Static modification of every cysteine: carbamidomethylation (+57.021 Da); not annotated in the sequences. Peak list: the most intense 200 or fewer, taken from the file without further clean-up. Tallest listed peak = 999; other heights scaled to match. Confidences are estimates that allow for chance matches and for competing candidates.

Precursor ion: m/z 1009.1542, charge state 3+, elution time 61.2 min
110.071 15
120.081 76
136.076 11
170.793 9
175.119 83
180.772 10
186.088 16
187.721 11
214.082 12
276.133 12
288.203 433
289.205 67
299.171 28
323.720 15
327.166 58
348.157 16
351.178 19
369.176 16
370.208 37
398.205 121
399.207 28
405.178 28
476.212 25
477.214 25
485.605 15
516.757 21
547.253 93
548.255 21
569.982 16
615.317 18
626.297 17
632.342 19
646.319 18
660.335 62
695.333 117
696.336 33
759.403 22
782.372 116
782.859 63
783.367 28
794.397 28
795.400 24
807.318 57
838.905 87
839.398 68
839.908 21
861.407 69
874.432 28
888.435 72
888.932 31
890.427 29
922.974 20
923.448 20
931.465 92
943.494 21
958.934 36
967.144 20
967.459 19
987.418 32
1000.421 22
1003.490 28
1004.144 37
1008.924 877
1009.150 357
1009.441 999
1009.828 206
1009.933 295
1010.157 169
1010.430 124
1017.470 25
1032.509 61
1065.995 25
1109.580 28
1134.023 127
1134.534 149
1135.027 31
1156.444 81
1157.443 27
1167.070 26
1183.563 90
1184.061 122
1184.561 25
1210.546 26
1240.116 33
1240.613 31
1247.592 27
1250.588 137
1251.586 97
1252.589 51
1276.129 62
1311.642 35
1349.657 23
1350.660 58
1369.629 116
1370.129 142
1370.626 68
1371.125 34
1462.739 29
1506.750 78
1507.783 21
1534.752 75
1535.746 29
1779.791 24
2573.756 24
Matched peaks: 110.071: immonium H, 120.081: immonium F, 136.076: immonium Y, 175.119: y1, 276.133: b3, 288.203: y2, 289.205: y2 13C, 348.157: int(FEA), 351.178: int(VHN), 405.178: b4, 476.212: b5, 516.757: y8++, 547.253: b6, 548.255: b6 13C, 615.317: b12-NH3++, 632.342: a7, 660.335: b7, 695.333: y5, 696.336: y5 13C, 759.403: b8, 782.372: b15++, 794.397: y6, 795.400: y6 13C, 838.905: b16++, 888.435: b17++, 888.932: b17++ 13C, 890.427: y15++, 923.448: b18-NH3++, 931.465: y7, 958.934: y16++, 1003.490: parent-NH3+++, 1009.150: parent+++, 1032.509: y8, 1109.580: b11, 1134.023: y19++, 1134.534: y19++ 13C, 1135.027: y19++ 13C2, 1183.563: y20++, 1184.061: y20++ 13C, 1184.561: y20++ 13C2, 1240.116: y21++, 1240.613: y21++ 13C, 1247.592: b23++, 1250.588: y10, 1251.586: y10 13C, 1252.589: y10 13C2, 1349.657: y11, 1369.629: b25++, 1370.129: b25++ 13C, 1370.626: b25++ 13C2, 1371.125: b25++ 13C3, 1462.739: y12, 1779.791: y15
Candidates:
- AGFEAAIVHNVHSDDLVSMTHVYEDLR (prob. 0.99)
Modifications: none; Theoretical neutral mass: 3024.4400 Da; Backbone bonds with an ion: 18 of 26; From protein: E3 ubiquitin-protein ligase ZNRF4 (ZNRF4, Q8WWF5); Location: 178-204; Stretches of unproven order: A1-F3, H9-V11, S13-D15, S18-M19, E24-D25

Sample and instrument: The sample derives from Homo sapiens. Peptides were produced with trypsin as the protease. Method used for fragmentation: HCD.